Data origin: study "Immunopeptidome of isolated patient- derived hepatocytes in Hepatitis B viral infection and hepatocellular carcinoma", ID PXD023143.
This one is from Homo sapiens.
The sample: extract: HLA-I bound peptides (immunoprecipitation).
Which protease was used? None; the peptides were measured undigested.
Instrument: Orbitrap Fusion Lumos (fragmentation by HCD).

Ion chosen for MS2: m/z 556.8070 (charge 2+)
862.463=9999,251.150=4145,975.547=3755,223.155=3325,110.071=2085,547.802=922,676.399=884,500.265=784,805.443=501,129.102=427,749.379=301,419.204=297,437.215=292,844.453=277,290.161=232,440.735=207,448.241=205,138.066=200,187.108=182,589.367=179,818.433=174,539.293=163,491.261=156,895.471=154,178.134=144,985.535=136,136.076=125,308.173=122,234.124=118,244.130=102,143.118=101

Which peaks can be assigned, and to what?
y5 589.367; y6 676.399; y7 805.443; y8 862.463; y9 975.547; b2 251.150; b3 308.173; b4 437.215; b8^2 440.735; b9^2 491.261; y8-H2O 844.453; b3-H2O 290.161; b4-H2O 419.204; a2 223.155; precursor-H2O^2 547.802; immonium H 110.071

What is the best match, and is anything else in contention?
HLGESTVRTI
Match probability: 99%

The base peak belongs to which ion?
The peak at m/z 862.463 is the ion y8, which here means the last 8 residues (GESTVRTI), charge 1+.

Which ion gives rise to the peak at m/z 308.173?
Ion b3 is the peak at m/z 308.173: the first 3 residues (HLG), charge 1+.